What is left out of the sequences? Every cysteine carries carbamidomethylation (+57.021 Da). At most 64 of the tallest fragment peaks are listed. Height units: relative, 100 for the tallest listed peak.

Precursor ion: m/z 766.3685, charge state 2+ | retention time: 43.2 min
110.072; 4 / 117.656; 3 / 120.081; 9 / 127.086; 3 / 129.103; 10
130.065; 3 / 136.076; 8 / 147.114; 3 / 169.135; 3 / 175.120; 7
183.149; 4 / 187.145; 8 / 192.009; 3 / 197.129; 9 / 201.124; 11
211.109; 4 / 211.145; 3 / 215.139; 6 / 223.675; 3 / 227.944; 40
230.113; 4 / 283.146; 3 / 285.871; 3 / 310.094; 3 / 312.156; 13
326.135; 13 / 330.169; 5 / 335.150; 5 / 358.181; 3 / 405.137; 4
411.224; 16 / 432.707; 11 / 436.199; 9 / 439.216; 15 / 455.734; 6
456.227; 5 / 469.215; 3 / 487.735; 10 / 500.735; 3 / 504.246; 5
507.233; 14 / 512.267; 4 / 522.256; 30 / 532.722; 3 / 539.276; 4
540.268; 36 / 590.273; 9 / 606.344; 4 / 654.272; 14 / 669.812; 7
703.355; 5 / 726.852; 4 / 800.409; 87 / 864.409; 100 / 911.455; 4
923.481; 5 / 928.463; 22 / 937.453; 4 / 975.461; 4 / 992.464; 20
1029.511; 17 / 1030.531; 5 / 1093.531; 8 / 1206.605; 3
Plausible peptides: {"(-17.03)-QVDLTQPLM(+15.99)ATCR": "very strong"}
Formula: C63H106N18O22S2; Calculated monoisotopic mass: 1530.7170 Da; Precursor mass error: +3.5 ppm; Explained intensity: 70%; Backbone bonds with an ion: 10 of 12; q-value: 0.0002; Neutral mass: 1530.722 Da; Stretches of unproven order: Q1-V2, P7-L8
What each peak is: 175.120 (y1); 183.149 (internal PL-CO); 187.145 (internal LT-CO); 197.129 (internal LT-H2O); 211.109 (b2); 211.145 (internal PL); 215.139 (internal LT); 230.113 (internal TQ); 312.156 (internal DLT-H2O); 326.135 (b3); 330.169 (internal DLT); 335.150 (y2); 358.181 (internal PLM(+15.99)); 411.224 (a4); 432.707 (y7²⁺); 436.199 (y3); 439.216 (b4); 487.735 (y8-H2O²⁺); 507.233 (y4); 522.256 (b5-H2O); 540.268 (b5); 590.273 (y5-CH4SO); 654.272 (y5); 703.355 (y6-CH4SO); 800.409 (y7-CH4SO); 864.409 (y7); 992.464 (y8); 1029.511 (y9-CH4SO); 1093.531 (y9); 1206.605 (y10)

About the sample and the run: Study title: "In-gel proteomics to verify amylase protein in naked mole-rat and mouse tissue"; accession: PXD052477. The study covers Mus musculus and Heterocephalus glaber. Experimental condition: extract: in-gel tryptic digest. Enzyme used for proteolysis: trypsin. Recorded with HCD fragmentation (instrument: Orbitrap Exploris 480).